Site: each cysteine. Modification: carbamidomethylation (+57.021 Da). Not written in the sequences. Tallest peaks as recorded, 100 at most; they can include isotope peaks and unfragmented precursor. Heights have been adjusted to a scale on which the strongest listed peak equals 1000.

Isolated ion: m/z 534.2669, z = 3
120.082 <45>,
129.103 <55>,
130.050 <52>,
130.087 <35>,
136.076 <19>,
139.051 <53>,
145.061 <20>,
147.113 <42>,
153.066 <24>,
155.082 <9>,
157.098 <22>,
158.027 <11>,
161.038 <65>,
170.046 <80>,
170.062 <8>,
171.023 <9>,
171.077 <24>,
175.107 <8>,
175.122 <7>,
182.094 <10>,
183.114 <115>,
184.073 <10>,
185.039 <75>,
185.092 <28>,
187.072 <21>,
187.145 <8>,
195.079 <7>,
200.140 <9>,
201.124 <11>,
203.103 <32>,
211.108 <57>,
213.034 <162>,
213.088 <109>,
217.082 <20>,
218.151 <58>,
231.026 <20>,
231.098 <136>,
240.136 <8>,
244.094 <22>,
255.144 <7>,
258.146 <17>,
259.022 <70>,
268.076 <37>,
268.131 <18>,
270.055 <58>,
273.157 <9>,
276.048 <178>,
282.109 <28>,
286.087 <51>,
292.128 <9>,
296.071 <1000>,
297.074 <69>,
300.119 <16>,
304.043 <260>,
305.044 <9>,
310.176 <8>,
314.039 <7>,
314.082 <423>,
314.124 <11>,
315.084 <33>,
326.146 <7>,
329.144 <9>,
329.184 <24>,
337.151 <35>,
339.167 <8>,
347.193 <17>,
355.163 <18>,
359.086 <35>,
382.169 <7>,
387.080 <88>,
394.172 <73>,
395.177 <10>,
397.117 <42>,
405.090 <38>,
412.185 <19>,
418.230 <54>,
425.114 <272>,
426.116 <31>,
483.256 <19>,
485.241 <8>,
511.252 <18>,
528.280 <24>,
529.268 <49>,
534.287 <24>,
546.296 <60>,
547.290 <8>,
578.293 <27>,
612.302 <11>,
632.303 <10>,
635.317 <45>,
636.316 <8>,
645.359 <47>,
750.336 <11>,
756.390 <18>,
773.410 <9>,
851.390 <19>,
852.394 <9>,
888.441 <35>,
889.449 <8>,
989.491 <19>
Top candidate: (pyro)-QVGSGVTTDQVQAEAK (confidence 99%)
Molecular formula: C66H109N19O27; Calculated mass: 1599.7740 Da; Precursor error: +3.0 ppm; Measured neutral mass: 1599.779 Da; Order taken from the database: Q1-V2
Peak annotations: 183.11 a2; 394.17 b5-H2O; 546.30 y5; 218.15 y2; 211.11 b2; 129.10 y1-H2O; 418.23 y4; 529.27 y5-NH3; 645.36 y6; 147.11 y1; 888.44 y8; 337.15 b4-H2O; 130.09 y1-NH3; 329.18 y3-H2O; 528.28 y5-H2O; 989.49 y9; 412.19 b5; 483.26 a6; 268.13 b3; 511.25 b6; 756.39 y7-NH3; 355.16 b4; 347.19 y3; 612.30 b7; 201.12 y2-NH3; 395.18 b5-H2O iso1; 773.41 y7; 200.14 y2-H2O; 889.45 y8 iso1; 240.14 a3

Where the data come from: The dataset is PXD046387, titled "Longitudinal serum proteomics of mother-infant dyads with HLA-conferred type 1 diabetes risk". Biological source: Homo sapiens. Sample details: material: serum; clinical group: HLA-conferred type 1 diabetes risk. The proteins had been digested by trypsin. Fragmentation was carried out by HCD, with Q Exactive HF as the instrument.